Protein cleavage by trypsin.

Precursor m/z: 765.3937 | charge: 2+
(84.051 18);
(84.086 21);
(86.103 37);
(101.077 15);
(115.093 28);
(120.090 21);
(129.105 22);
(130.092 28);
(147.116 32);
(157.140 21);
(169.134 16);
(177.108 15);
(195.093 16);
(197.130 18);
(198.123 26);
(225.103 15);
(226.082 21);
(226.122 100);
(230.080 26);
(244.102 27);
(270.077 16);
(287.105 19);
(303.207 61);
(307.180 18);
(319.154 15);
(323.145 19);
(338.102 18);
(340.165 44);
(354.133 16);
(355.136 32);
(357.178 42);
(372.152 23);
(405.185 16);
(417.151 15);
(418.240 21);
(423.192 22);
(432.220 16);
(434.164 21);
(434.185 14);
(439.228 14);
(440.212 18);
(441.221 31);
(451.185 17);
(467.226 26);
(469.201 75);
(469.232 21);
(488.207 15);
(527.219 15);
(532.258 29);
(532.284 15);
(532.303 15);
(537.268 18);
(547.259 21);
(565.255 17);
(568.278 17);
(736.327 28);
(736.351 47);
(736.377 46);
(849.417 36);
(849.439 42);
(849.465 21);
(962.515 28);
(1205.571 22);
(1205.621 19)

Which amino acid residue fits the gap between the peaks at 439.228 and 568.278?
Delta = 129.050; match: glutamate (E) (residue mass 129.043).

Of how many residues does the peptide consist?
14 residues long.

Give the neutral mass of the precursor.
Using (m/z − 1.00728) × 2, the mass is 1528.773 Da.

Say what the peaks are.
147.116  y(1) +K
303.207  y(3) +GV
418.240  y(4) +D
532.284  y(5) +N
736.351  y(7) +GF
849.439  y(8) +I
962.515  y(9) +I
1205.621  y(11) +NE
197.130  b(2) +VP
439.228  b(4) +QN
568.278  b(5) +E
129.105  y(1)-H2O
130.092  y(1)-NH3
537.268  y(10)-H2O²⁺
307.180  b(3)-H2O
169.134  a(2)
287.105  int(NDG)
340.165  int(PQN)
357.178  int(NEI)
372.152  int(QNE)
432.220  int(IGFN)
434.164  int(GFND)
469.201  int(PQNE)

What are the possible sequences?
VPQNEIIGFNDGVK [high, 99%]